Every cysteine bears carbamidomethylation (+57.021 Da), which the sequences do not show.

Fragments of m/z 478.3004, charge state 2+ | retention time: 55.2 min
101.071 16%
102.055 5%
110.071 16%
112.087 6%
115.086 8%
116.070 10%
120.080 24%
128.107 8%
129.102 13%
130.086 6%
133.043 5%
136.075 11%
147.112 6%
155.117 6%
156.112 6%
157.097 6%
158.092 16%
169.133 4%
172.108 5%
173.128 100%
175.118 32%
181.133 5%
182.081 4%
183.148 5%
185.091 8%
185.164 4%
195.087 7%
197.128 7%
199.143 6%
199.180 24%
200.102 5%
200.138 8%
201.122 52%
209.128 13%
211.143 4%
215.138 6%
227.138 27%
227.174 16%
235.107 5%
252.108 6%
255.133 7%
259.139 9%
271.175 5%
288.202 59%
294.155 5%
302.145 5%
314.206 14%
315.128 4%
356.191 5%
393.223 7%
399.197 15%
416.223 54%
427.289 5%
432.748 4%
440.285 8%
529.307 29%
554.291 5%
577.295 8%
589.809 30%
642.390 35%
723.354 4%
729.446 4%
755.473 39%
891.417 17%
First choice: TVILLPSGR
Confidence: 99%
Modified residues: none | Formula: C43H78N12O12 | Calculated monoisotopic mass: 954.5862 Da | Precursor mass error: +0.0 ppm | Intensity explained: 52% | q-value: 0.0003 | Source protein: Dolichyl-diphosphooligosaccharide--protein glycosyltransferase subunit 1 (Bma-ribo-1, A0A0K0JKY4) | Protein's organism: Brugia malayi | Observed mass: 954.586 Da
Fragment ions:
173.13 a2
416.22 y4
201.12 b2
755.47 y7
642.39 y6
175.12 y1
529.31 y5
199.18 internal IL-28
227.17 internal IL
158.09 y1-17
399.20 y4-17
314.21 b3
185.09 internal PS
112.09 R-17 immonium
157.10 internal PS-28
302.15 y3-17
183.15 internal LP-28
200.10 y4-17(2+)
427.29 b4
211.14 internal LP

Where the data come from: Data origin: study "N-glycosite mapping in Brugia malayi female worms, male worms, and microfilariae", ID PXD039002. Sample organism: Brugia malayi. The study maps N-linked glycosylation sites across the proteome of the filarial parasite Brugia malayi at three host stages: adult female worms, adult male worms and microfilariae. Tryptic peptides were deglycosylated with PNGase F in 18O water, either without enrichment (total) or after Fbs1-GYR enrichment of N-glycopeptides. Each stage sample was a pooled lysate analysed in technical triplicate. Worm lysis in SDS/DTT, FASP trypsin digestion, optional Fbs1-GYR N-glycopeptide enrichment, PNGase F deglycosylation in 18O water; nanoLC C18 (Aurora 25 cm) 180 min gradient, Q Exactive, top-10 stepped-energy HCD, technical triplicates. Sample details: material: microfilariae; time: microfilariae; treatment: PNGase F deglycosylation in 18O water; extract: total tryptic peptides (no enrichment). enzyme=trypsin. Mass spectrometer: Q Exactive. Fragmentation method: HCD.